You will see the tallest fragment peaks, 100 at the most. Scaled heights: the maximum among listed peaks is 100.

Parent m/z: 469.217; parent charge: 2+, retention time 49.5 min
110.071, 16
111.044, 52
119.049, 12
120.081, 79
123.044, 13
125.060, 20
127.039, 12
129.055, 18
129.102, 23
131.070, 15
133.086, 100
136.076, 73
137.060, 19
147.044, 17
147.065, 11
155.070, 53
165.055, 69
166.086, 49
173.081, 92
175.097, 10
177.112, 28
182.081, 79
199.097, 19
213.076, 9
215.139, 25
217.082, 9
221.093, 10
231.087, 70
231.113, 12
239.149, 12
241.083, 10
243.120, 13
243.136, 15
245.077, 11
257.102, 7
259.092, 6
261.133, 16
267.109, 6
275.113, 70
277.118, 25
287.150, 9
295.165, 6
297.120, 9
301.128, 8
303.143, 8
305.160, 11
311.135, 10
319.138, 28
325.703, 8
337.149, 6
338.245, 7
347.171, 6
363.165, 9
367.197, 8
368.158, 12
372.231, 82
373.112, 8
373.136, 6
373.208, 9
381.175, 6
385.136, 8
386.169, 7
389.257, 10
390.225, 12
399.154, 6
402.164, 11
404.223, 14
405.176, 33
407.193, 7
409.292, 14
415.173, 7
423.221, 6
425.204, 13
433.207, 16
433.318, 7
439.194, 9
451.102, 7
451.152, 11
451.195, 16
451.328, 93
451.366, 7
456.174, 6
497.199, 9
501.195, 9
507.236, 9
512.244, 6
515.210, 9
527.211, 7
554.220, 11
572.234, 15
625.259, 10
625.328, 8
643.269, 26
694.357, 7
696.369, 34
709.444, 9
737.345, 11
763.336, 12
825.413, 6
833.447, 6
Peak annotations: 182.081 is y1 | 295.165 is y2 | 245.077 is b2 | 373.136 is b3 | 501.195 is b5 | 572.234 is b6 | 643.269 is b7 | 554.220 is b6-18 | 625.259 is b7-18 | 217.082 is a2 | 136.076 is imm. Y
Candidates, best first:
  DEQGAAAIY: 90%
Mods: none
Theoretical neutral mass: 936.4189 Da
Share of listed intensity explained: 13%
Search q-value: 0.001
Taxon: Homo sapiens
Residues the ladder does not order: D1-E2, G4-A5

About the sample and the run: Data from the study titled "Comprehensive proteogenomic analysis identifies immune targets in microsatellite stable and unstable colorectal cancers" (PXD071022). Source organism: Homo sapiens. Sample conditions: material: primary tumor tissue (large intestine); clinical group: colorectal adenocarcinoma; extract: HLA class I peptides (W6/32 immunoprecipitation). These are peptides measured without any protease digest. Spectrometer: Orbitrap Ascend.